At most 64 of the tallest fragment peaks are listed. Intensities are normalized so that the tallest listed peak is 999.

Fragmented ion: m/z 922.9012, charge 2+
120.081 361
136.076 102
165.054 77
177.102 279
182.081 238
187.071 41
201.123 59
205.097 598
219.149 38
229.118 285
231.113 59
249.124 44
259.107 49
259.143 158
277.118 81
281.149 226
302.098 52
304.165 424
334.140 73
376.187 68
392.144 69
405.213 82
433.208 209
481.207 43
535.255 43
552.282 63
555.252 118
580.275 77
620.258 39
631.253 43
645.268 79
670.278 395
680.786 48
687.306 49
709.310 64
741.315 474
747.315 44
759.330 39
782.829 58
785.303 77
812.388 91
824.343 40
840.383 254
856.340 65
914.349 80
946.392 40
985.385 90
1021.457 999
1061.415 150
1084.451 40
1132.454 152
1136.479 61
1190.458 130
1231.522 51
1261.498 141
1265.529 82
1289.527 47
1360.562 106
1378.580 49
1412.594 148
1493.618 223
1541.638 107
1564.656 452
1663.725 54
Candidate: GFVEFEDPRDADDAVY (high)
Chemical formula: C82H113N19O30; Calculated mass: 1843.7901 Da; Explained intensity: 69%; Bond coverage: 10 of 15; Source protein: Serine/arginine-rich splicing factor 5 (SRSF5, Q13243); Neutral mass: 1843.788 Da
Interpreted peaks: 182.08 [y1+ +Y]; 281.15 [y2+ +V]; 1021.46 [y9+]; 1136.48 [y10+ +D]; 1265.53 [y11+ +E]; 1412.59 [y12+ +F]; 1541.64 [y13+ +E]; 205.10 [b2+ +GF]; 304.17 [b3+ +V]; 433.21 [b4+ +E]; 580.28 [b5+ +F]; 824.34 [b7+ +ED]; 1378.58 [b12+]; 1493.62 [b13+ +D]; 747.32 [b13++]; 1564.66 [b14+ +A]; 782.83 [b14++]; 1663.73 [b15+ +V]; 680.79 [b12-H2O++]; 177.10 [a2+]; 405.21 [a4+]; 552.28 [a5+]; 187.07 [int(DA)]; 201.12 [int(VE-CO)]; 229.12 [int(VE)]; 249.12 [int(EF-CO)]; 259.11 [int(EF-H2O)]; 277.12 [int(EF)]; 302.10 [int(DAD)]; 376.19 [int(FVE)]; 392.14 [int(FED)]; 555.25 [int(PRDAD)]; 670.28 [int(PRDADD)]; 120.08 [Imm-F]; 136.08 [Imm-Y]

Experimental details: In terms of species, the sample is from Homo sapiens. Recorded for this sample: strain: HEK 293T; extract: chymotrypsin digest. The protease used was chymotrypsin. Instrument and fragmentation method: Q Exactive, HCD.